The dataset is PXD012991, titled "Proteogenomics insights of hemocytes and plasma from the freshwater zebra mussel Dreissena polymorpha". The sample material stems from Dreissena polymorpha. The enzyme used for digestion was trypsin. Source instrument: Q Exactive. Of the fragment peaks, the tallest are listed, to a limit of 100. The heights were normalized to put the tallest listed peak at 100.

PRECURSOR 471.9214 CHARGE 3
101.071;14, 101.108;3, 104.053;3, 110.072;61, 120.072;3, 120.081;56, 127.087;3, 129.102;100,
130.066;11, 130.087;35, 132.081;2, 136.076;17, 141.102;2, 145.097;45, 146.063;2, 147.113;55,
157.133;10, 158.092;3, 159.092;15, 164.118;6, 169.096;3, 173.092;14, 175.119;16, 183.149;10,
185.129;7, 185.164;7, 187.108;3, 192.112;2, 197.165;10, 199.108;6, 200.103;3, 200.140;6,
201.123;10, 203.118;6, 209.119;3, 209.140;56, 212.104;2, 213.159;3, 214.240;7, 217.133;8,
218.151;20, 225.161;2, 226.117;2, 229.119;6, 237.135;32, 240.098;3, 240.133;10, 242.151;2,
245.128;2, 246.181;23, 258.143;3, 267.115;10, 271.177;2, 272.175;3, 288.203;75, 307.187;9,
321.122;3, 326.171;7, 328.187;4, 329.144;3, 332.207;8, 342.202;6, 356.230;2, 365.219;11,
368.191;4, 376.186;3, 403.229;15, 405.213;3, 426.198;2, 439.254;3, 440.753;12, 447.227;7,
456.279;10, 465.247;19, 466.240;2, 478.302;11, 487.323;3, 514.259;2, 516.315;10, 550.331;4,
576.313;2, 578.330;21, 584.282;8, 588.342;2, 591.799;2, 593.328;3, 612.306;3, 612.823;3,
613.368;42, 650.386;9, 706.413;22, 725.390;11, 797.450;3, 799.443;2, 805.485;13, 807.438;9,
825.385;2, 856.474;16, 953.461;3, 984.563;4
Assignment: TAQEKGWPLDIR, probability 99%
Modifications: none | Elemental formula: C63H100N18O19 | Theoretical neutral mass: 1412.7412 Da | Share of listed intensity explained: 26% | Cleavages seen: 9 of 11 | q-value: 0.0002 | Stretches of unproven order: T1-A2, Q3-E4
Peak annotations:
- 175.119: y1
- 288.203: y2
- 403.229: y3
- 516.315: y4
- 613.368: y5
- 307.187: y5++
- 799.443: y6
- 856.474: y7
- 984.563: y8
- 173.092: b2
- 158.092: y1-NH3
- 271.177: y2-NH3
- 612.823: y10-NH3++
- 145.097: a2
- 466.240: precursor-NH3+++
- 326.171: int(PLD)
- 329.144: int(AQE)
- 342.202: int(LDI)
- 439.254: int(PLDI)
- 101.071: Imm-Q
- 101.108: Imm-K
- 159.092: Imm-W